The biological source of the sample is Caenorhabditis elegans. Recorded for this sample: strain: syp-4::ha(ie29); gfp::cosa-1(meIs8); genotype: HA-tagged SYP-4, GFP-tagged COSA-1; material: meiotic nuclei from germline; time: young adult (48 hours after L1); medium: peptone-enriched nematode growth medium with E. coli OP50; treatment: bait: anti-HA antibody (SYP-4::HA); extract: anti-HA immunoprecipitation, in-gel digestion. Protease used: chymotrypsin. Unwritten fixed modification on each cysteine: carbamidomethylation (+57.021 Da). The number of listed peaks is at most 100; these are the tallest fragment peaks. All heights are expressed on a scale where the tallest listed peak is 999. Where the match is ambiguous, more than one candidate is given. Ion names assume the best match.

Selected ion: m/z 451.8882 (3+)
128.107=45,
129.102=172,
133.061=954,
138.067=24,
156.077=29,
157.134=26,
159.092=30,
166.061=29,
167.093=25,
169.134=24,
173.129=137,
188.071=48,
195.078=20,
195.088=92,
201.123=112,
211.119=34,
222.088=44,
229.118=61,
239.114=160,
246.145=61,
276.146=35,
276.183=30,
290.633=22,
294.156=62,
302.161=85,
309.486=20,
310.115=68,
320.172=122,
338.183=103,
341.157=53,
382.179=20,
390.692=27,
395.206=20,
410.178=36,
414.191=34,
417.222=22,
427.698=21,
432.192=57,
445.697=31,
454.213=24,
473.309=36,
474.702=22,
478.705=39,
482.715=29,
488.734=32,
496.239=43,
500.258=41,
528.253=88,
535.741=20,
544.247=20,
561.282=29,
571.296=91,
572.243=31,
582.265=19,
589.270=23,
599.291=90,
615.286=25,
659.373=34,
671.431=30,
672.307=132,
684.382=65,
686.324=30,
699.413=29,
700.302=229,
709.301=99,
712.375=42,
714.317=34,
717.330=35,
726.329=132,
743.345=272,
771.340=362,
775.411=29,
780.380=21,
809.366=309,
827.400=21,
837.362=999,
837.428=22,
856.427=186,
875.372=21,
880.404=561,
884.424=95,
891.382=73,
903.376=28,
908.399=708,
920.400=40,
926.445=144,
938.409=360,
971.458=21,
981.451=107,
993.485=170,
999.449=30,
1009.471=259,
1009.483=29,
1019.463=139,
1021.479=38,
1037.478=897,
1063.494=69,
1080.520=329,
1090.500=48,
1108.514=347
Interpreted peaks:
m/z 133.061: y1 +N
m/z 246.145: y2 +L
m/z 201.123: b2 +VT
m/z 338.183: b3 +H
m/z 395.206: b4 +G
m/z 780.380: b7 +DNR
m/z 390.692: b7^2+
m/z 1037.478: b9 +EQ
m/z 1108.514: b10 +A
m/z 229.118: y2-NH3
m/z 712.375: y6-H2O
m/z 827.400: y7-NH3
m/z 999.449: y9-NH3
m/z 320.172: b3-H2O
m/z 382.179: b7-NH3^2+
m/z 1019.463: b9-H2O
m/z 1090.500: b10-H2O
m/z 173.129: a2
m/z 1009.483: a9
m/z 1080.520: a10
m/z 310.115: HGD internal
m/z 528.253: NREQ internal
Best hit: VTHGDNREQALN (99%)
PTMs: none | Error: -0.4 ppm | Observed mass: 1352.643 Da | Order not shown by the fragments: V1-T2, D5-R7, E8-Q9